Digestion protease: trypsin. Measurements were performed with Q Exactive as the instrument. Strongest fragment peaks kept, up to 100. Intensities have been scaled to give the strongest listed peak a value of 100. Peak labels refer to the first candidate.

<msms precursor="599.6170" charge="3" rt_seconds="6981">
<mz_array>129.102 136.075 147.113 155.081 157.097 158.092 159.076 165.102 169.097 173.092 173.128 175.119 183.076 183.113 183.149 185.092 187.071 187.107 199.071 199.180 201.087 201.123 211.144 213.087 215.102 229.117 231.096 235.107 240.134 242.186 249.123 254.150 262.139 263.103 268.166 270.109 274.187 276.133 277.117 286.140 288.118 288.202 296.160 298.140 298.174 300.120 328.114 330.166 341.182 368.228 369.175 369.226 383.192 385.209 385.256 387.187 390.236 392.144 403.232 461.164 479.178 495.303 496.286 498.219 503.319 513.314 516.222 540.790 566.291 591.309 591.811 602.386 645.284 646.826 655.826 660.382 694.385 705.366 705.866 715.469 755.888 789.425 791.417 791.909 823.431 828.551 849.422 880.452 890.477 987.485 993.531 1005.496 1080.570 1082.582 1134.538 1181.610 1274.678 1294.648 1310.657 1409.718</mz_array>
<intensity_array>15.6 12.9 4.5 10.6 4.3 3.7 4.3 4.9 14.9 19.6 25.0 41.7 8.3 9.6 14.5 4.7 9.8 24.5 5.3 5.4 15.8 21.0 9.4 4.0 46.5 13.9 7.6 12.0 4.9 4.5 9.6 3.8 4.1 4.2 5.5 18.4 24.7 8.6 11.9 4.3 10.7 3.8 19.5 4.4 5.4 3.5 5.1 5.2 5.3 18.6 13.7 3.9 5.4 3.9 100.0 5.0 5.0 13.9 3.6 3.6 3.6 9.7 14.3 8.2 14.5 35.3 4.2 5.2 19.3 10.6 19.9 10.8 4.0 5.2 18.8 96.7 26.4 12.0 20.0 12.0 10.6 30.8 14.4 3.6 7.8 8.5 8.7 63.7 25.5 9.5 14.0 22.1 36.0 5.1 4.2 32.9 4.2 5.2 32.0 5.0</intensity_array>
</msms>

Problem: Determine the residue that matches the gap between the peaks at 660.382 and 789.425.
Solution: Here the gap is 129.043, a match for glutamate (E) with its residue mass of 129.043.

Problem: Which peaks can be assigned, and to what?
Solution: 175.12: y1 +R; 288.20: y2 +L; 385.26: y3 +P; 513.31: y4 +Q; 660.38: y5 +F; 789.43: y6 +E; 890.48: y7 +T; 1005.50: y8 +D; 1134.54: y9 +E; 201.09: b2 +EA; 158.09: y1-NH3; 368.23: y3-NH3; 495.30: y4-H2O; 496.29: y4-NH3; 987.49: y8-H2O; 183.08: b2-H2O; 296.16: b3-H2O; 383.19: b4-H2O; 498.22: b5-H2O; 645.28: b6-H2O; 173.09: a2; 392.14: int(DFE); 479.18: int(SDFE)

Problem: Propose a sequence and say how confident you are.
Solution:
#1 EALSDFEDTEFQPLR	0.99
Likely co-fragmented peptide: VDATVETSLGEKYEVR, charge 3, m/z 599.31; its peaks: 215.10: b2; 274.19: y2; 286.14: b3; 387.19: b4; 403.23: y3; 566.29: y4; 694.39: y5; 823.43: y6; 880.45: y7; 993.53: y8; 1080.57: y9; 1181.61: y10; 1310.66: y11; 1409.72: y12